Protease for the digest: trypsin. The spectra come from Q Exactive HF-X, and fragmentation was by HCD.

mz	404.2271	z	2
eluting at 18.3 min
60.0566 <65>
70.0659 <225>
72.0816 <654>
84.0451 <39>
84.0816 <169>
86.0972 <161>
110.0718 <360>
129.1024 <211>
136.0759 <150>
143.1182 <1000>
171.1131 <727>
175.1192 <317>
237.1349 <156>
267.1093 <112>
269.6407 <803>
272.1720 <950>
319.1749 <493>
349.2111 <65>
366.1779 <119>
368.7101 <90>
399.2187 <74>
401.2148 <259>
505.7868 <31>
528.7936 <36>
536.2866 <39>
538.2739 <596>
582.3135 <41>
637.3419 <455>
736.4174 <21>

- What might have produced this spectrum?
  AVVHEPR (99%)

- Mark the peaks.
  70.0659	Imm-P
72.0816	Imm-V
84.0451	Imm-E-H2O
110.0718	Imm-H
143.1182	a2
171.1131	b2
175.1192	y1
237.1349	internal-VH
267.1093	internal-HE
269.6407	y4 2+
272.1720	y2
319.1749	y5 2+
366.1779	internal-VHE
368.7101	y6 2+
401.2148	y3
536.2866	b5
538.2739	y4
637.3419	y5
736.4174	y6

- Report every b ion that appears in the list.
  b2 and b5.

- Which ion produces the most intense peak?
  m/z: 143.1182 | Ion: a2 | Description: the first 2 residues (AV), charge 1+, minus CO